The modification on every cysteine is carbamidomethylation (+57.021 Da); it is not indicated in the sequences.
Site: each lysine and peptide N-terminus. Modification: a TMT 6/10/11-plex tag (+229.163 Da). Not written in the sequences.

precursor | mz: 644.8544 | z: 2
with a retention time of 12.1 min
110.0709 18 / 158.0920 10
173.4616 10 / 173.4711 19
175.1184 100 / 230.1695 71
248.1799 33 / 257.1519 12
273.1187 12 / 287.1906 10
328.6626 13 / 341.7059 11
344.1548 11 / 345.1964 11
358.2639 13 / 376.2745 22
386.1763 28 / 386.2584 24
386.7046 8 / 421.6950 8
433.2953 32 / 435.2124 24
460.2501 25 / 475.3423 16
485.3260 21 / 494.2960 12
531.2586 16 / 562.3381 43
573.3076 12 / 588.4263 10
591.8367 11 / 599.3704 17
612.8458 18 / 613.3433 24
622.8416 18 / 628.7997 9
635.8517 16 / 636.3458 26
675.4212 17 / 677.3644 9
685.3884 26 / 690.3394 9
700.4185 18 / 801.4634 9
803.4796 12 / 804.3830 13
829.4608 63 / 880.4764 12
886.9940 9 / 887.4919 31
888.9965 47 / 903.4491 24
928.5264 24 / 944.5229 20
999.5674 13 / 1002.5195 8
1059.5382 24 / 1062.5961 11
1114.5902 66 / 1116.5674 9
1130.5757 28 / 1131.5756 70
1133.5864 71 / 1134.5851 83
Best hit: GVVNTEVADR (99%)
Mods: only the fixed ones
Theoretical neutral mass: 1287.6986 Da
Matched intensity: 40%
From protein: Putative nicotinamide riboside protein (CTHT_0002230, G0RZA1)
Protein positions: 332-341
Taxon: Chaetomium thermophilum
Precursor neutral mass: 1287.694 Da
Labelled peaks: 175.1184 = y1+, 230.1695 = whole tag, 1114.5902 = b9+, 829.4608 = b6+, 636.3458 = precursor-NH3++, 460.2501 = y4+, 386.2584 = b2+, 903.4491 = y8+, 928.5264 = b7+, 485.3260 = b3+, 700.4185 = b5+, 599.3704 = b4+, 635.8517 = precursor-H2O++, 999.5674 = b8+, 804.3830 = y7+, 358.2639 = a2+, 273.1187 = y2-NH3+, 344.1548 = y3-NH3+, 158.0920 = y1-NH3+, 287.1906 = b1+, 801.4634 = a6+, 690.3394 = y6+, 1002.5195 = y9+

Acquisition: Taxon: Thermochaetoides thermophila. Sample conditions: strain: CGMCC 3.17990; material: mycelium; medium: CCM medium; time: 3 days growth; temperature: 30, 50 and 55 °C mixed in one TMT set; fraction: 6. Proteolysis: trypsin. The fragmentation method was HCD, and the measurements were made on Q Exactive Plus.